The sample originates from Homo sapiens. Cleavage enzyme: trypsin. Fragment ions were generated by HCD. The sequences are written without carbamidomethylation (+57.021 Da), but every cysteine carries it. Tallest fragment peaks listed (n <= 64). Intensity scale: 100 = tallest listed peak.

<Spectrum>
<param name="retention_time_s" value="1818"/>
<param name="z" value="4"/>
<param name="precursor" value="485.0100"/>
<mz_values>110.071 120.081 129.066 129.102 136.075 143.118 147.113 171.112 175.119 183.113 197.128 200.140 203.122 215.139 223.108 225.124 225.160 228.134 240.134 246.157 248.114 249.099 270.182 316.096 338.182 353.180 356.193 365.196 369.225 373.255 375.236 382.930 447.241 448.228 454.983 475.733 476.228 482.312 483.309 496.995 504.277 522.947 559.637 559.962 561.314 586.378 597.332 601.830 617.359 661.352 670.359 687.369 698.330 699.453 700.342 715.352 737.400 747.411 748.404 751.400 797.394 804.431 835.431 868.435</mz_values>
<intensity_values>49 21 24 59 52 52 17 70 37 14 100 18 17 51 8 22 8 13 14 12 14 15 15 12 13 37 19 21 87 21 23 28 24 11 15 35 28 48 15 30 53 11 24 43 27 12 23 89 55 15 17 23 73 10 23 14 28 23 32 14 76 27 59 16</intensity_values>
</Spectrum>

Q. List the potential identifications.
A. EIQVQHPAAKSMIEISR (prob. 99%)

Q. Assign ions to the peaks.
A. y11^2+ (601.830); y7 (835.431); y5 (617.359); y4 (504.277); a2 (215.139); immonium H (110.071); y1 (175.119); b3-H2O (353.180); y6 (748.404); y12^3+ (447.241); y3 (375.236); b2-H2O (225.124); internal QVQ (356.193); y12^2+ (670.359); y12-H2O^2+ (661.352); internal PAA (240.134); y14^3+ (522.947)

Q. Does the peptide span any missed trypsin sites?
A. Count: 1. Location: after K10.